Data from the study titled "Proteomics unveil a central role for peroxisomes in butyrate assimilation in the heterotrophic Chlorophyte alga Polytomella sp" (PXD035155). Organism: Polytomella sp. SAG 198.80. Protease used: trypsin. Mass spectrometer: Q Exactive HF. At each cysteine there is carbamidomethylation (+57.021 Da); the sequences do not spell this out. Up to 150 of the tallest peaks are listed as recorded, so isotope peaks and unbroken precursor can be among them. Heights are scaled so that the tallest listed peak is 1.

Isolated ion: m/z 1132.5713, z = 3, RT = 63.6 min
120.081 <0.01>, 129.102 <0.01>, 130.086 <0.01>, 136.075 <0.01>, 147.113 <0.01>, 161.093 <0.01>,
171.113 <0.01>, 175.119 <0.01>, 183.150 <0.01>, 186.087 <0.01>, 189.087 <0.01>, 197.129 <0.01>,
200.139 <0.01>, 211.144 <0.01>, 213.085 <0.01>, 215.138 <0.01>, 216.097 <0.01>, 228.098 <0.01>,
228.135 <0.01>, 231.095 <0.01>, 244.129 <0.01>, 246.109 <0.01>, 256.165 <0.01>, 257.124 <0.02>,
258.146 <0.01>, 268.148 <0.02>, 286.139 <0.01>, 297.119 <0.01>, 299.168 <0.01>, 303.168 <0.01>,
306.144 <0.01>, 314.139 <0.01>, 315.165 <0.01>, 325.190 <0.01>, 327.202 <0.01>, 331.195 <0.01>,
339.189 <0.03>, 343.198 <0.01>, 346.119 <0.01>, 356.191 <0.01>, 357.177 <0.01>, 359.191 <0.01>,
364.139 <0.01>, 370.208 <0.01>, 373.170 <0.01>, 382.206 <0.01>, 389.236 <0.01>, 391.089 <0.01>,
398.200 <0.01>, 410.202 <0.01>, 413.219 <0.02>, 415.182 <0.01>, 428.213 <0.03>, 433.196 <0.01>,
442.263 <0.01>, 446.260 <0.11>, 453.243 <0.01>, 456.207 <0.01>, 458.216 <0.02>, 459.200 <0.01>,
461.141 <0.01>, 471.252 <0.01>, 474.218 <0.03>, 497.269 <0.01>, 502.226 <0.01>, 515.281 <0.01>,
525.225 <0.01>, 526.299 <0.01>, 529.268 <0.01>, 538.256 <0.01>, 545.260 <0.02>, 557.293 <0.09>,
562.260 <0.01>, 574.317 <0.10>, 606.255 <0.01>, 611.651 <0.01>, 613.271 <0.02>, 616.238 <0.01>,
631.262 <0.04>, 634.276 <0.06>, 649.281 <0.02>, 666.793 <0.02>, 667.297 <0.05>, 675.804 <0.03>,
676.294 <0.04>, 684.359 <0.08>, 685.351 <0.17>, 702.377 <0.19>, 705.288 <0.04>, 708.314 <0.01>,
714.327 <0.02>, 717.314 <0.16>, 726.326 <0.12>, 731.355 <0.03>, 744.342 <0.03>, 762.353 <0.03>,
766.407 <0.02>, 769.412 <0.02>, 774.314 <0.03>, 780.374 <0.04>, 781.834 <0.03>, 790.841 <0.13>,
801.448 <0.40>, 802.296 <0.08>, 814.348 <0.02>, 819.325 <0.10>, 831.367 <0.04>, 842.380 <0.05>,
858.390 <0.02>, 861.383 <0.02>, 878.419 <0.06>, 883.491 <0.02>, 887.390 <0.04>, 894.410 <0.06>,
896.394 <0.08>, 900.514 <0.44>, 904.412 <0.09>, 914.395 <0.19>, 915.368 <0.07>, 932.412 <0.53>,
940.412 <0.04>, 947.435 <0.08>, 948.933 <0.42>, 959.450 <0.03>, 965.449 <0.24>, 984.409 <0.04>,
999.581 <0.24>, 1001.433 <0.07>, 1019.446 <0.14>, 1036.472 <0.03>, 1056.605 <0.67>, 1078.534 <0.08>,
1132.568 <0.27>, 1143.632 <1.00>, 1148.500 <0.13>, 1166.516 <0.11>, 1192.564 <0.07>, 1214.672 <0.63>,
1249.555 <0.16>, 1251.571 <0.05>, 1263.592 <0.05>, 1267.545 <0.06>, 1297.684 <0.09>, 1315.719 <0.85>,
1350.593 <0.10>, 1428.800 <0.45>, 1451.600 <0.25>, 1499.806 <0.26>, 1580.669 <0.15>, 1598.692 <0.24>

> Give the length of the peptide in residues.
33 residues.

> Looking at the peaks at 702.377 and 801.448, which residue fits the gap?
Gap 99.071: valine (V), residue mass 99.068.

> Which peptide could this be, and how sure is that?
TSGLDCANISFTTTEINAALTASGVVVQQGLEK
How sure: 0.99

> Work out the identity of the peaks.
ion	m/z
imm F	120.08
y1-H2O	129.10
y1-NH3	130.09
y1	147.11
a2	161.09
internal GL	171.11
internal AN	186.09
b2	189.09
internal LT-H2O	197.13
internal NI-CO	200.14
internal TE-H2O	213.09
internal LT	215.14
internal ASG	216.10
b3-H2O	228.10
internal NI	228.14
internal TE	231.10
internal SGV	244.13
b3	246.11
internal AAL	256.17
internal QQ	257.12
y2-H2O	258.15
internal GLD	286.14
internal ANI	299.17
internal NIS	315.17
internal VVQ	327.20
a4	331.20
internal SGVV	343.20
internal CAN	346.12
internal VQQ	356.19
internal EIN	357.18
b4	359.19
internal INAA	370.21
internal SGLD	373.17
y3	389.24
internal EINA	428.21
y4	446.26
b5-H2O	456.21
internal CANI	459.20
internal DCAN	461.14
b5	474.22
y5-NH3	557.29
y5	574.32
b6-H2O	616.24
y6-H2O	684.36
y6-NH3	685.35
y6	702.38
b7	705.29
y7	801.45
b8-NH3	802.30
b8	819.33
y8-NH3	883.49
y8	900.51
a9	904.41
b9-H2O	914.40
b9	932.41
y9	999.58
b10-H2O	1001.43
b10	1019.45
y10	1056.61
precursor+++	1132.57
y11	1143.63
b11-H2O	1148.50
b11	1166.52
y12	1214.67
b12-H2O	1249.56
b12	1267.55
y13	1315.72
b13-H2O	1350.59
y14	1428.80
b15	1598.69

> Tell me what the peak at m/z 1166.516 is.
m/z 1166.516, ion b11, the first 11 residues (TSGLDCANISF), charge 1+.

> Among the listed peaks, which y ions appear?
y1, y3, y4, y5, y6, y7, y8, y9, y10, y11, y12, y13 and y14.

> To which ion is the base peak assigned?
Identity of m/z 1143.632: y11 - the last 11 residues (SGVVVQQGLEK), charge 1+.